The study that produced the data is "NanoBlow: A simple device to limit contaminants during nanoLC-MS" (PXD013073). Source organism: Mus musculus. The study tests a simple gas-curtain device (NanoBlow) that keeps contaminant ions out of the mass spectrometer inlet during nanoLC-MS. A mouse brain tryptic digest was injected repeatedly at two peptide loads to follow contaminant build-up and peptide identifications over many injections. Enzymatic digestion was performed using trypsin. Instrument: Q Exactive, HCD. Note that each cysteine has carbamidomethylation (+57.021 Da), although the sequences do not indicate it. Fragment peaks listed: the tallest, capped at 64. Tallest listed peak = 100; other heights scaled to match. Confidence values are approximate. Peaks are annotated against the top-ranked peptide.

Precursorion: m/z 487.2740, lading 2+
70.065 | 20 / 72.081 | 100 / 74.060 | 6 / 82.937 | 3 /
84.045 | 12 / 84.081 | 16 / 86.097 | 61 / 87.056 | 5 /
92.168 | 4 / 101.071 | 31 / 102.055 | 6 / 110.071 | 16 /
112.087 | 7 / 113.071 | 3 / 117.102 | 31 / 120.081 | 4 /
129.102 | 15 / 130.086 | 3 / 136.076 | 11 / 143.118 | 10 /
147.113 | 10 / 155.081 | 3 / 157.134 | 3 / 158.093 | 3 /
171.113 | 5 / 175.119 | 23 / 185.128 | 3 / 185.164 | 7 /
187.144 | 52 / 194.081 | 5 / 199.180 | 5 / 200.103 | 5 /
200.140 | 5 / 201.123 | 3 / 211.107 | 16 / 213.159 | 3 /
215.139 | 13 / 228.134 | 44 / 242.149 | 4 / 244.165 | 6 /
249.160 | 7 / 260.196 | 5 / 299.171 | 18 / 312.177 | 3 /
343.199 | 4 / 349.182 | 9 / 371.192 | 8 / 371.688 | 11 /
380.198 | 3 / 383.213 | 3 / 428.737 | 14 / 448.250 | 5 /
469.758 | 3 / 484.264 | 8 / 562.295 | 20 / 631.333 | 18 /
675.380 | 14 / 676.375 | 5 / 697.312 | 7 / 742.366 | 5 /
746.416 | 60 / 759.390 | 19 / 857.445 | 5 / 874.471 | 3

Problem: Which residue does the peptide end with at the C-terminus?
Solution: Residue: arginine (R).

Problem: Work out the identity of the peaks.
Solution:
175.12 → y1 +R
349.18 → y3 +SS
448.25 → y4 +V
562.30 → y5 +N
675.38 → y6 +I
746.42 → y7 +A
874.47 → y8 +Q
228.13 → b2 +VQ
299.17 → b3 +A
158.09 → y1-NH3
857.45 → y8-NH3
428.74 → y8-H2O²⁺
211.11 → b2-NH3
200.14 → a2
157.13 → int AI-CO
185.13 → int AI
200.10 → int QA
72.08 → V immonium
84.05 → Q-NH3 immonium
86.10 → L/I immonium
87.06 → N immonium
101.07 → Q immonium
112.09 → R-NH3 immonium

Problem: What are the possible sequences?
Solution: VQAINVSSR
Conf.: 99%

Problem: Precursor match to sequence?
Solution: By calculation the m/z is 487.2749, which means an error of -1.8 ppm.